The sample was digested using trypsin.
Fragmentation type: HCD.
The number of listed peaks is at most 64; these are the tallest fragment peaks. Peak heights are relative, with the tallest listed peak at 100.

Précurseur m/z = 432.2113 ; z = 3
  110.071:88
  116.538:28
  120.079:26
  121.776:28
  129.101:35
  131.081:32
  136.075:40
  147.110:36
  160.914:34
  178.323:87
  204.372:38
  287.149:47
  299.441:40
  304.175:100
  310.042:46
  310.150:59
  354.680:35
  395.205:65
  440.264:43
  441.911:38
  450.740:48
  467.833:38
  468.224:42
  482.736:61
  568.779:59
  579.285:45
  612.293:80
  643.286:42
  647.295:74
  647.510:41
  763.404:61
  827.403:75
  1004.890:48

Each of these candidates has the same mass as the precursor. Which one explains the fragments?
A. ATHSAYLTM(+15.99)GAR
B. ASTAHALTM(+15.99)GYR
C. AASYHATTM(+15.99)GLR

B fits best. Ion types: b and y; matched: 4 for A, 7 for B and 1 for C.

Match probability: 0.99
Fragment ions:
110.071,imm(H)
131.081,a2
136.075,imm(Y)
310.150,internal TAH
395.205,y3
450.740,y8-CH4SO++
468.224,b5
482.736,y8++
568.779,y10++
579.285,y5-CH4SO
612.293,y11++
643.286,y5
763.404,y7-CH4SO
827.403,y7